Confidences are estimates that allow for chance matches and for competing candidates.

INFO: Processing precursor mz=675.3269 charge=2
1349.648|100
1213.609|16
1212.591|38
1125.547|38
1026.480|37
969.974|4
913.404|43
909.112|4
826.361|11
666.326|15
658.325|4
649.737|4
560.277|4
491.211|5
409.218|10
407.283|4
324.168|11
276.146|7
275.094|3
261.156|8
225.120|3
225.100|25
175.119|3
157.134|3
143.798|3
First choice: HSVISGSGTDYAR
Confidence: 99%
Mods: none
Formula: C56H88N18O21
Theoretical neutral mass: 1348.6371 Da
Precursor error: +1.6 ppm
Organism: Trichoplusia ni
Ion assignments: {"y1": 175.12, "y3": 409.22, "y8": 826.36, "y9": 913.40, "y10": 1026.48, "y11": 1125.55, "y12": 1212.59, "b2": 225.10, "b3": 324.17, "precursor-H2O(2+)": 666.33, "precursor": 1349.65}

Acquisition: Species listed for the study: Spodoptera frugiperda and Trichoplusia ni. Conditions of this sample: strain: High Five; material: cells; extract: tryptic peptides, high pH reversed-phase prefractionated; method: MaxQuant Andromeda peak list, HCD FTMS. Proteolytic enzyme: trypsin. The software merged each recognised isotope cluster into one peak at charge 1.